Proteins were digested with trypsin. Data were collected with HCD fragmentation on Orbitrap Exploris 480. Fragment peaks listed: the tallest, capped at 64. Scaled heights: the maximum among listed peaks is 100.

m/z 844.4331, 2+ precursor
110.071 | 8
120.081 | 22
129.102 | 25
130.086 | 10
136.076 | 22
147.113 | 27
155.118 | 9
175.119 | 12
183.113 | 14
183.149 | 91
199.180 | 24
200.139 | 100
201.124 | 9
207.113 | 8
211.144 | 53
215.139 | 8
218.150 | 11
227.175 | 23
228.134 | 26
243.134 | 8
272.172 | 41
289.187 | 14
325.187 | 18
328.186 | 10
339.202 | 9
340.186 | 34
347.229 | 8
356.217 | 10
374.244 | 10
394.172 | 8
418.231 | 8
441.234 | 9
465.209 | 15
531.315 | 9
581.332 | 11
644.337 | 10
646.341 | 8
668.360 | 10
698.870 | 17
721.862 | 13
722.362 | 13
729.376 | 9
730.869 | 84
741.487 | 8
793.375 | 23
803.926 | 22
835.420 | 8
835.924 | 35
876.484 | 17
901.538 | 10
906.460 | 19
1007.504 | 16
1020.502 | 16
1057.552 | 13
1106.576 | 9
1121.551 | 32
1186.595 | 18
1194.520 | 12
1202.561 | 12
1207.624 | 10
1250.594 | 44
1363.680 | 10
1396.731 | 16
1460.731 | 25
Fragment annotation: 147.113 -> y1, 218.150 -> y2, 289.187 -> y3, 418.231 -> y4, 531.315 -> y5, 646.341 -> y6, 793.375 -> y7, 906.460 -> y8, 1020.502 -> y9, 1121.551 -> y10, 1250.594 -> y11, 1363.680 -> y12, 1460.731 -> y13, 730.869 -> y13(2+), 228.134 -> b2, 325.187 -> b3, 668.360 -> b6, 129.102 -> y1-18, 130.086 -> y1-17, 201.124 -> y2-17, 729.376 -> y7-64, 1057.552 -> y10-64, 1186.595 -> y11-64, 1396.731 -> y13-64, 698.870 -> y13-64(2+), 721.862 -> y13-18(2+), 722.362 -> y13-17(2+), 200.139 -> a2, 835.420 -> prec-18(2+), 835.924 -> prec-17(2+), 183.149 -> int LP-28, 211.144 -> int LP, 215.139 -> int IE-28, 243.134 -> int IE, 340.186 -> int PIE, 441.234 -> int PIET
Top candidate: NLPIETNIM[Oxidation]DLEAAK
Probability correct: 99%
Calculated monoisotopic mass: 1686.8498 Da; Intensity explained: 69%; Bond coverage: 13 of 14; Observed mass: 1686.852 Da; Order taken from the database: N1-L2